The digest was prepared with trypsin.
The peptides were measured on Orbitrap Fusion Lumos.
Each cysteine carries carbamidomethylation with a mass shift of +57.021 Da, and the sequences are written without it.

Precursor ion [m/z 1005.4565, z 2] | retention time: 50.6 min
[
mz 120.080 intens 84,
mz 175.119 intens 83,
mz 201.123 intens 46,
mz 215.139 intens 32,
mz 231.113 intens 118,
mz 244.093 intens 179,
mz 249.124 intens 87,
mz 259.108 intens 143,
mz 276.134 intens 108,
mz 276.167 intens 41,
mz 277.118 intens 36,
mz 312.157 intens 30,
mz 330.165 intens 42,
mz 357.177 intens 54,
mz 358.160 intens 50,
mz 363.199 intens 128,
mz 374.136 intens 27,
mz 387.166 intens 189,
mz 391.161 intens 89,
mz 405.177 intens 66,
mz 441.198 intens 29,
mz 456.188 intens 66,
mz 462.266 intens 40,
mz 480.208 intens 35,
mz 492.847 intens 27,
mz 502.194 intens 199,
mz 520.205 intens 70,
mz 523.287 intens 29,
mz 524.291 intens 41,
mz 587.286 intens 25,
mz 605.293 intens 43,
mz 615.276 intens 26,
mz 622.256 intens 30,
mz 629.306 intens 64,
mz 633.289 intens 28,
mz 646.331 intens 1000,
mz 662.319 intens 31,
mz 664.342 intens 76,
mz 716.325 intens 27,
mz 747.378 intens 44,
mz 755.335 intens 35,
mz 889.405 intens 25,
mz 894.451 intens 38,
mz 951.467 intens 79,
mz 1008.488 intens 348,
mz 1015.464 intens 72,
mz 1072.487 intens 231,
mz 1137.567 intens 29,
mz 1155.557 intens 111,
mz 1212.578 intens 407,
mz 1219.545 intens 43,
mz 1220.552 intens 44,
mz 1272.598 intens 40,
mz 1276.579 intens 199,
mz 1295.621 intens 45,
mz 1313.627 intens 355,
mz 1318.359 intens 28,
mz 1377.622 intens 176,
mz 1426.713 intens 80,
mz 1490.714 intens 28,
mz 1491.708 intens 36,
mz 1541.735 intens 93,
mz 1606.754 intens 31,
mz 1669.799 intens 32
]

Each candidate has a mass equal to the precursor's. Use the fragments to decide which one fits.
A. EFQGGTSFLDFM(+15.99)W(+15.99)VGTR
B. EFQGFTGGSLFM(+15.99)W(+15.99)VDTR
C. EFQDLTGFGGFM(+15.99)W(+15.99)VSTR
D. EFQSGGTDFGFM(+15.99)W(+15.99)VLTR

Candidate C. Compare the matched b and y ions: 5 for A, 4 for B, 15 for C and 4 for D.

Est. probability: 0.90
Fragment ions:
ion	m/z
y1+	175.119
y2+	276.167
y3+	363.199
y4+	462.266
y5+	664.342
y8+	1015.464
y9+	1072.487
y10+	1219.545
y11+	1276.579
y12+	1377.622
y13+	1490.714
b2+	277.118
b3+	405.177
b4+	520.205
b5+	633.289
y5-H2O+	646.331
y6-CH4SO+	747.378
y7-CH4SO+	894.451
y8-CH4SO+	951.467
y9-CH4SO+	1008.488
y10-CH4SO+	1155.557
y11-CH4SO+	1212.578
y12-CH4SO+	1313.627
y13-CH4SO+	1426.713
y14-CH4SO+	1541.735
y15-CH4SO+	1669.799
b2-H2O+	259.108
b3-H2O+	387.166
b4-H2O+	502.194
b5-H2O+	615.276
b6-H2O+	716.325
a2+	249.124
a5+	605.293
internal LT	215.139
internal QD	244.093
internal FQ	276.134
internal DLT-H2O	312.157
internal DLT	330.165
internal QDL	357.177
internal FQD	391.161
imm(F)	120.080
y10+ isotope	1220.552
y13+ isotope	1491.708